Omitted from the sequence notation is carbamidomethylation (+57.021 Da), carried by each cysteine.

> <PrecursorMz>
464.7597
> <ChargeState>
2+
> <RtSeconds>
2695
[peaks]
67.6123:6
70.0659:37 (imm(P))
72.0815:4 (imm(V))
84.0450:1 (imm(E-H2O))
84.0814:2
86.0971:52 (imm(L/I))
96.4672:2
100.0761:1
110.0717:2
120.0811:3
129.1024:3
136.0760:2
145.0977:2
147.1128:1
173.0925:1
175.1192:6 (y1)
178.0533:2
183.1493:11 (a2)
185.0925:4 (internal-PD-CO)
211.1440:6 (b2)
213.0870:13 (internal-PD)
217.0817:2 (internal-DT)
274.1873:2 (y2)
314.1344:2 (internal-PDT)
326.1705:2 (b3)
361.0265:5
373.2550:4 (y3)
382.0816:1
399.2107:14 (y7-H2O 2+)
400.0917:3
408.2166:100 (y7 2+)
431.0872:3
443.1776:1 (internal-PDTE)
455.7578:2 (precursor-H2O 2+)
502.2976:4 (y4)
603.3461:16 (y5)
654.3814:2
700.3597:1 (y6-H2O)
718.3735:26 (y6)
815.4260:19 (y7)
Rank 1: LPDTEVVR (prob. 99%)
PTMs: none
Molecular formula: C40H69N11O14
Precursor mass error: +2.5 ppm
Share of listed intensity explained: 89%
Bonds covered: 7 of 7
Species: Pristionchus pacificus
Order taken from the database: none

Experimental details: Species listed for the study: Caenorhabditis briggsae and Pristionchus pacificus. Recorded for this sample: material: whole animals (gravid adults); genotype: wild type; treatment: IgG control (rabbit IgG); time: adult; extract: immunoprecipitation. Cleaved with trypsin. The peptide ions were fragmented by HCD; the mass spectrometer was Q Exactive Plus.